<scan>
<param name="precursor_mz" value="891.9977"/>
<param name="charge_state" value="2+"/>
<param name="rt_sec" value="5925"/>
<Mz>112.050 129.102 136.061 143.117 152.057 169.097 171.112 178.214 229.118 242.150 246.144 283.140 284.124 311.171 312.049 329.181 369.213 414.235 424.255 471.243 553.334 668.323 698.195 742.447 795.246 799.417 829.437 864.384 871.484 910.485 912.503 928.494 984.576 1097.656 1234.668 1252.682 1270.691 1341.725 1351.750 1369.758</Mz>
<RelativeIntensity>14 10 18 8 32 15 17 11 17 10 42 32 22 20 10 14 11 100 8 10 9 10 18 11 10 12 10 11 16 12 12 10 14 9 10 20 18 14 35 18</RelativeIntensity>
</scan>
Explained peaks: 246.144 y2+; 414.235 y4+; 742.447 y7+; 871.484 y8+; 984.576 y9+; 1097.656 y10+; 1341.725 y12+; 171.112 b2+; 242.150 b3+; 329.181 b4+; 799.417 b8+; 912.503 b9+; 1270.691 b12+; 1369.758 b13+; 229.118 y2-NH3+; 311.171 b4-H2O+; 424.255 b5-H2O+; 668.323 b7-H2O+; 1252.682 b12-H2O+; 1351.750 b13-H2O+; 143.117 a2+; 169.097 int PA; 283.140 int PAN; 369.213 int TVPA; 471.243 int IDEL
Proposed peptides:
1. GLASIDELIEKTVPANI (confidence 99%)
Chemical formula: C79H135N19O27
Calculated monoisotopic mass: 1781.9775 Da
Share of listed intensity explained: 70%
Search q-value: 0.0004
From protein: Glycine dehydrogenase (decarboxylating), mitochondrial (GLDC, P23378)
Residues: 83-99
Order taken from the database: G1-L2, D6-E7, K11-T12, P14-A15, N16-I17

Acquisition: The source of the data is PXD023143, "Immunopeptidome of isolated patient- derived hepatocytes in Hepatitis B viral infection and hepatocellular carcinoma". Sample from Homo sapiens. Sample conditions: extract: HLA-I bound peptides (immunoprecipitation). The peptides were measured without protease digestion. Instrument: Orbitrap Fusion Lumos, HCD.